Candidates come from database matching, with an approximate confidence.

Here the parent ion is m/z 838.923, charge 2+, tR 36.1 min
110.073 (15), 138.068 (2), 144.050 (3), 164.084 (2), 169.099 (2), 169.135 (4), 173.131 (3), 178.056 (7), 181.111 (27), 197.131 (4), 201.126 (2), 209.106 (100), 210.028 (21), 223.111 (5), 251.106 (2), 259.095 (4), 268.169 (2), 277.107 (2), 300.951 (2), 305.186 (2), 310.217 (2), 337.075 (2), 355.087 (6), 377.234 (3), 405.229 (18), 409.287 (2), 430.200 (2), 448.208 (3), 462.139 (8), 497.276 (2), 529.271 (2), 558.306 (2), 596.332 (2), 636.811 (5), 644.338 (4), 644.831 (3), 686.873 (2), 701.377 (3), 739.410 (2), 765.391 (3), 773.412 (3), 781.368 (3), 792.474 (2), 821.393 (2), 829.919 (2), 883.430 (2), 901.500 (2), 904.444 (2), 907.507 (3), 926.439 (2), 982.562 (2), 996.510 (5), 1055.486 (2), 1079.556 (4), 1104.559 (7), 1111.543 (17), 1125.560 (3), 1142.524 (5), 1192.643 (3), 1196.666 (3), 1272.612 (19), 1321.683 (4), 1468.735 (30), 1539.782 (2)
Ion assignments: y2+ +EE = 277.107; y8+ = 904.444; y12+ = 1272.612; y12++ = 636.811; y14+ +PV = 1468.735; y15+ +A = 1539.782; b2+ +HA = 209.106; b4+ +PV = 405.229; b8+ = 773.412; b9+ +K = 901.500; b11++ +VD = 558.306; b15++ = 765.391; y2-H2O+ = 259.095; b10-H2O+ = 982.562; a2+ = 181.111; a4+ = 377.234; precursor-H2O++ = 829.919; internal-AP = 169.099; internal-PV-CO = 169.135; internal-PV = 197.131; internal-APV = 268.169; internal-PAAEK = 497.276; H immonium = 110.073
Matches:
#1 HAPVPAAEKVDGDIEE - 0.99
PTMs: none; Formula: C72H113N19O27; Backbone bonds with an ion: 8 of 15; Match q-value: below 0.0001; Taxon: Leuconostoc gelidum; Order not fixed by the main ion series: P3-V4, P5-E8, V10-D11, G12-I14

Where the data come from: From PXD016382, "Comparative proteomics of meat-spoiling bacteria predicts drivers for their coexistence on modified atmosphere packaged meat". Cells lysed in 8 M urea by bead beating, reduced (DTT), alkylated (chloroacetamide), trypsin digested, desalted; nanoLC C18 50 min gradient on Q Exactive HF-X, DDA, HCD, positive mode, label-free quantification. Experimental condition: material: bacterial cells; medium: meat simulation medium; time: exponential growth phase. The proteins had been digested by trypsin. Instrument: Q Exactive HF-X, HCD.